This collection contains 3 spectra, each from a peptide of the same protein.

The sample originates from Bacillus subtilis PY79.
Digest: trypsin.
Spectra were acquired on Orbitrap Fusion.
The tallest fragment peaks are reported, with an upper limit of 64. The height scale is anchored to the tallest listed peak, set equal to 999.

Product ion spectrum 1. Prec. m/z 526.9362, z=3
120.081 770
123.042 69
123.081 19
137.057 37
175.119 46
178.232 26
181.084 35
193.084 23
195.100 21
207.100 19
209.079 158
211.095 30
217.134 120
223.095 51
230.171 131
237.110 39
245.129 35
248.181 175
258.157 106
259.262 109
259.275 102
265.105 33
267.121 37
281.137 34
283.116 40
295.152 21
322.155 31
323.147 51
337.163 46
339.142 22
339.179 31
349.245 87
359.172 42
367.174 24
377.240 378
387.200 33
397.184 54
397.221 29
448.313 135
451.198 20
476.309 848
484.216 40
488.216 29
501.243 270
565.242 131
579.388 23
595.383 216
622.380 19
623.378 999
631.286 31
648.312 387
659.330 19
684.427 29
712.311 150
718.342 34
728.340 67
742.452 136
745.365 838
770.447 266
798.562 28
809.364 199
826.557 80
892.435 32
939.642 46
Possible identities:
1) [TMT6plex]-FVFFPFNEM[Oxidation]R	0.99
Peaks accounted for: F immonium at 120.081; y1 at 175.119; internal FP-CO at 217.134; tag ion at 230.171; internal FP at 245.129; y2-CH4SO at 258.157; y2 at 322.155; a1 at 349.245; internal PFN at 359.172; b1 at 377.240; y3-CH4SO at 387.200; a2 at 448.313; y3 at 451.198; b2 at 476.309; internal PFNE at 488.216; y4-CH4SO at 501.243; y4 at 565.242; a3 at 595.383; b3 at 623.378; y5-CH4SO at 648.312; y5 at 712.311; a4 at 742.452; y6-CH4SO at 745.365; b4 at 770.447; y6 at 809.364; y7-CH4SO at 892.435

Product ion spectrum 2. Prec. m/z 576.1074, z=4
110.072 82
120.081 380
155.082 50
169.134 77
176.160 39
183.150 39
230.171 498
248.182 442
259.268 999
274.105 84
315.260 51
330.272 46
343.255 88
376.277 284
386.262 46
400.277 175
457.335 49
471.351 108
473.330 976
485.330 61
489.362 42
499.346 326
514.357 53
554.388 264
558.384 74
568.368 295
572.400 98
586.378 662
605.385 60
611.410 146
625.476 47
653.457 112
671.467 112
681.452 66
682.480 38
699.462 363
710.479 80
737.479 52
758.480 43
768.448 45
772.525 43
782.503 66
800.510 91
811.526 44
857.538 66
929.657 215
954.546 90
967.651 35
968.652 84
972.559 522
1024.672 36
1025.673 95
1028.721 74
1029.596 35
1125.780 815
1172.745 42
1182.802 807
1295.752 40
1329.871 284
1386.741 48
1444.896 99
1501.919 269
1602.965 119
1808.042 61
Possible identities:
1) [TMT6plex]-LGVSLTGDFGPVK[TMT6plex]VPK[TMT6plex]	0.99
Peaks accounted for: F immonium at 120.081; internal GP at 155.082; tag ion at 230.171; internal TGD at 274.105; a1 at 315.260; b1 at 343.255; y1 at 376.277; b2 at 400.277; internal VK[TMT6plex] at 457.335; a3 at 471.351; y2 at 473.330; b3 at 499.346; y3-H2O at 554.388; a4 at 558.384; b4-H2O at 568.368; y3 at 572.400; b4 at 586.378; internal GPVK[TMT6plex] at 611.410; internal PVK[TMT6plex]V at 653.457; a5 at 671.467; b5-H2O at 681.452; b5 at 699.462; b6-H2O at 782.503; b6 at 800.510; b7 at 857.538; y4 at 929.657; b8-H2O at 954.546; b8 at 972.559; y5 at 1028.721; y6 at 1125.780; y7 at 1182.802; y8 at 1329.871; y9 at 1444.896; y10 at 1501.919; y11 at 1602.965

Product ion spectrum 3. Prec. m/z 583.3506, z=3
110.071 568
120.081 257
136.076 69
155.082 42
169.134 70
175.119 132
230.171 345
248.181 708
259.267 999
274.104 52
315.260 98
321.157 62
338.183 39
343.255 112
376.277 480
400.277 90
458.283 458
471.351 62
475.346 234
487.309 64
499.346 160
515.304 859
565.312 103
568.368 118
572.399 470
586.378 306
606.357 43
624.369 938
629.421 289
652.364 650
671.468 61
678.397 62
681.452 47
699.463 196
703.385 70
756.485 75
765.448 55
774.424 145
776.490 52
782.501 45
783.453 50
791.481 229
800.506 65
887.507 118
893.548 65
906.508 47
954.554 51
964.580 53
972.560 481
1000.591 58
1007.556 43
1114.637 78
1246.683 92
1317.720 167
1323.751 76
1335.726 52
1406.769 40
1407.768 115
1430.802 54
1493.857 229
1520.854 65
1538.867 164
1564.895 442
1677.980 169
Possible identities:
1) [TMT6plex]-LGVSLTGDFGPVK[TMT6plex]	0.99
Peaks accounted for: F immonium at 120.081; tag ion at 230.171; internal TGD at 274.104; a1 at 315.260; b1 at 343.255; y1 at 376.277; b2 at 400.277; a3 at 471.351; y2 at 475.346; b3 at 499.346; b4-H2O at 568.368; y3 at 572.399; b4 at 586.378; y4 at 629.421; a5 at 671.468; b5-H2O at 681.452; b5 at 699.463; y5 at 776.490; b6-H2O at 782.501; b6 at 800.506; b8-H2O at 954.554; b8 at 972.560

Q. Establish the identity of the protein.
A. Signal peptidase I T (sipT, P71013).

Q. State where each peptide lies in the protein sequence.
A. LGVSLTGDFGPVK (132-144), LGVSLTGDFGPVKVPK (132-147), FVFFPFNEMR (181-190).

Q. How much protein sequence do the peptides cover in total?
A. 26 of the 193 residues, or 13%.